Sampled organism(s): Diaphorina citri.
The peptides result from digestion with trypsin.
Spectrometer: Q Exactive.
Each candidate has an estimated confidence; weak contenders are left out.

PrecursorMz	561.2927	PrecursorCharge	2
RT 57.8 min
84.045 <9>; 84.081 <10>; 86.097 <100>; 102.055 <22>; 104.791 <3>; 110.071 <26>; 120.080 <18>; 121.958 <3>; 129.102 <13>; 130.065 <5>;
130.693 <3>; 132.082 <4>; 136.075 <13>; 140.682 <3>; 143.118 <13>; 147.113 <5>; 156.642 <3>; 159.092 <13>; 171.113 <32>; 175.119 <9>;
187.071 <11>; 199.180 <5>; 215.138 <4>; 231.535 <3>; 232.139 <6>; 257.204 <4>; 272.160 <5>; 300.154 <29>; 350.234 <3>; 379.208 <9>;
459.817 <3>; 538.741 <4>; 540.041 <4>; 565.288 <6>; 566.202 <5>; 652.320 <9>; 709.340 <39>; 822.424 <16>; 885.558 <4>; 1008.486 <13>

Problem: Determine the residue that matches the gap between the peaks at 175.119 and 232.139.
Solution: The gap equals 57.020 and corresponds to glycine (G), which has a residue mass of 57.021.

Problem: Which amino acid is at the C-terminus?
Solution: Arginine, R.

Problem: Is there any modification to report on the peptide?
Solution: Nope.

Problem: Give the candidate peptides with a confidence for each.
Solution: LGELGSWFGR, probability 0.99

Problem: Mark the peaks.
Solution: 84.045 (immonium E-H2O), 86.097 (immonium L/I), 102.055 (immonium E), 120.080 (immonium F), 143.118 (a2), 159.092 (immonium W), 171.113 (b2), 175.119 (y1), 187.071 (internal GE), 232.139 (y2), 272.160 (a3), 300.154 (b3), 379.208 (y3), 565.288 (y4), 652.320 (y5), 709.340 (y6), 822.424 (y7), 1008.486 (y9)

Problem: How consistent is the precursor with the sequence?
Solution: Against the calculated m/z of 561.2905, the error is +3.8 ppm.

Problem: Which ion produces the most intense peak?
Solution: m/z 86.097 represents immonium L/I, namely the immonium ion of leucine or isoleucine.